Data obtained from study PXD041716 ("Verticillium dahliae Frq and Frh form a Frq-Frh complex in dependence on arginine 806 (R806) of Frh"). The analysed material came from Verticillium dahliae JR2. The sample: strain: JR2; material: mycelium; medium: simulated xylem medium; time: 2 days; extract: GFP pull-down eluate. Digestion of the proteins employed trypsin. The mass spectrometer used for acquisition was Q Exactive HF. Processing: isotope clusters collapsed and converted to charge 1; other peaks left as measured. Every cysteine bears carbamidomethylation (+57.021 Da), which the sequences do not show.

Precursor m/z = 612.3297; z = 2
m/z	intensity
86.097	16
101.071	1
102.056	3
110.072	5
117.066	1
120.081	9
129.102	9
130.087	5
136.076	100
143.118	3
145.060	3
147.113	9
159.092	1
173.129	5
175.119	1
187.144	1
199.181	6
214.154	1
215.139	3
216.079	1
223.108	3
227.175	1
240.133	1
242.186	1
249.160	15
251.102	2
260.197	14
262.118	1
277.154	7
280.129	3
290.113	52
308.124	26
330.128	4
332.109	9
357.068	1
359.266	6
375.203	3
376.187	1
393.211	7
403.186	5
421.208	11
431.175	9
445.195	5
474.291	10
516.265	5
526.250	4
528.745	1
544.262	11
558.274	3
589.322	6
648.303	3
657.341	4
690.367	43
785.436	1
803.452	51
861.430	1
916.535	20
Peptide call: GSYLITDDVLK [near certain]
Mods: none
Chemical formula: C55H90N12O19
Calculated monoisotopic mass: 1222.6445 Da
Intensity explained: 86%
Bonds covered: 9 of 10
Stretches of unproven order: G1-S2
Matched peaks:
imm L/I 86.097
a_2 117.066
y_1-H2O 129.102
y_1-NH3 130.087
imm Y 136.076
b_2 145.060
y_1 147.113
internal-IT-CO 187.144
internal-LI-CO 199.181
internal-IT 215.139
internal-SY-CO 223.108
internal-LI 227.175
y_2-H2O 242.186
internal-YL-CO 249.160
internal-SY 251.102
y_2 260.197
internal-YL 277.154
a_3 280.129
b_3-H2O 290.113
b_3 308.124
internal-DDV 330.128
internal-TDD 332.109
y_3 359.266
a_4 393.211
b_4 421.208
internal-TDDV 431.175
internal-ITDD 445.195
y_4 474.291
y_5 589.322
y_6 690.367
y_7-H2O 785.436
y_7 803.452
y_8 916.535